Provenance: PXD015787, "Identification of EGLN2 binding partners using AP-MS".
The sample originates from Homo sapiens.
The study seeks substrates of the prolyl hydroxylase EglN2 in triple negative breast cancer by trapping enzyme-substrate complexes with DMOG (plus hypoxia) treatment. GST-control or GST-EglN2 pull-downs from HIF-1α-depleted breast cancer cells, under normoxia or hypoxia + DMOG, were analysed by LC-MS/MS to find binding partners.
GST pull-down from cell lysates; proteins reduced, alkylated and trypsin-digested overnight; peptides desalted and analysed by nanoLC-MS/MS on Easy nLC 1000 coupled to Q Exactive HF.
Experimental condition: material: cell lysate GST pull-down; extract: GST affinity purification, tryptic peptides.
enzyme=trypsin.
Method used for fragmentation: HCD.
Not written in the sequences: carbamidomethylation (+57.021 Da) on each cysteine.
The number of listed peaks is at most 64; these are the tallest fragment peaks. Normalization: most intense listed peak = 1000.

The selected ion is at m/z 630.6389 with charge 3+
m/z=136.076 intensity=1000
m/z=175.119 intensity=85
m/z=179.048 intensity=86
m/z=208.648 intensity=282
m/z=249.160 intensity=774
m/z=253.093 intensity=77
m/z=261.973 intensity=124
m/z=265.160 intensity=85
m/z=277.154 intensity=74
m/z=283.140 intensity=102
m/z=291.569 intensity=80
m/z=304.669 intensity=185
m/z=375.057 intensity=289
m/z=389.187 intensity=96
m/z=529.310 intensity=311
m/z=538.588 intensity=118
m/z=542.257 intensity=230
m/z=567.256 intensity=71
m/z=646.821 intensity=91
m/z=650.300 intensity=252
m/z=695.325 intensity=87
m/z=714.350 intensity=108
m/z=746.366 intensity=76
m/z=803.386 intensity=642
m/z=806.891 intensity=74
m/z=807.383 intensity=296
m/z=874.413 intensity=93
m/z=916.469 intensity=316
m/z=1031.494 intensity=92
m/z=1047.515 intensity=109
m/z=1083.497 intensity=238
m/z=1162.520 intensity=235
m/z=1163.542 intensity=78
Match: YIADKHN(deam)MLGGCPKER
Confidence in the match: high
Molecular formula: C80H128N24O25S2
Calculated mass: 1888.8924 Da
Protein's organism: Schistosoma japonicum
Precursor neutral mass: 1888.895 Da
Fragment annotation: imm(Y) 136.076 | y1+ 175.119 | a2+ 249.160 | int. HN(deam) 253.093 | y4++ 265.160 | b2+ 277.154 | y4+ 529.310 | y14+++ 538.588 | y11++ 650.300 | y12++ 714.350 | y6+ 746.366 | y7+ 803.386 | y14++ 807.383 | y8+ 916.469 | y9+ 1047.515 | y10+ 1162.520